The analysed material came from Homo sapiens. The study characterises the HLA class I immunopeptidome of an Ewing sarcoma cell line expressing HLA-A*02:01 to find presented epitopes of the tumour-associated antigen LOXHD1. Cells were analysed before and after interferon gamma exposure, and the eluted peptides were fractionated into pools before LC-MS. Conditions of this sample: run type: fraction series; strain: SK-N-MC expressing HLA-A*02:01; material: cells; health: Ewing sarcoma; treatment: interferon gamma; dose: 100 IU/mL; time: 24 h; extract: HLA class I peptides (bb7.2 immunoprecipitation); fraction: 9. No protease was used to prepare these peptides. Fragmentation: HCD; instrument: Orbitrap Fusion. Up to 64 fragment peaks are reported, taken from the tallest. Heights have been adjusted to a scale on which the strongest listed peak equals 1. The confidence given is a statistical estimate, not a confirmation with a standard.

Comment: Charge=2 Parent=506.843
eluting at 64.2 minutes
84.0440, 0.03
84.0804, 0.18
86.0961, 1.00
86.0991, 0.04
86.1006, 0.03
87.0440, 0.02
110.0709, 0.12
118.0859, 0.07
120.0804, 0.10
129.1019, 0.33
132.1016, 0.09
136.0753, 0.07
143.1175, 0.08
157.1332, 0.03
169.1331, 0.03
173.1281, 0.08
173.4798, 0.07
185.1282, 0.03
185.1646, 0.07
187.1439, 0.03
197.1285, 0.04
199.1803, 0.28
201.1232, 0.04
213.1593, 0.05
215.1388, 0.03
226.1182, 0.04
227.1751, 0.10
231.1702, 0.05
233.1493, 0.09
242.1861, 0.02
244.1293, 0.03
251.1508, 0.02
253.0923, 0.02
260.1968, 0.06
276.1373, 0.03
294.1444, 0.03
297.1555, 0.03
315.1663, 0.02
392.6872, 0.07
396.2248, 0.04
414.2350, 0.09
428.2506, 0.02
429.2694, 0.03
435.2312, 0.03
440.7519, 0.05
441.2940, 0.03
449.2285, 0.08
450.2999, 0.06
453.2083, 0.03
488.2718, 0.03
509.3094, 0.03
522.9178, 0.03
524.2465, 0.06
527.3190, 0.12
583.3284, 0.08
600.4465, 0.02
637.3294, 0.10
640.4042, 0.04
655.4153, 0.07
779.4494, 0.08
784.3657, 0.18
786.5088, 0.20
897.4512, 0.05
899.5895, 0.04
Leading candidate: LLADKVLKL (probable, 85%); else LLKGDILLK (unlikely, 15%)
More than one peptide fits the precursor and some of the fragments.
Mods: none; Monoisotopic mass: 1011.6692 Da; Intensity explained: 44%; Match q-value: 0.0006; Source protein: Mitochondrial import receptor subunit TOM70 (TOMM70, O94826); Residues: 226-234
Fragment matches for the first candidate:
- 84.08: imm. K-NH3
- 86.10: imm. L/I
- 132.10: y1
- 199.18: a2
- 227.18: b2
- 242.19: y2-H2O
- 260.20: y2
- 315.17: ADK internal
- 414.24: ADKV internal
- 428.25: LADK internal
- 441.29: b8++
- 450.30: y8++
- 600.45: y5
- 640.40: b6
- 786.51: y7
- 899.59: y8
Probable second peptide in the scan: SLHDAIM(ox)IV [z=2] - y1 118.09, b2 201.12, y2 231.17, b4 453.21, b5 524.25, b6 637.33, b7 784.37, b8 897.45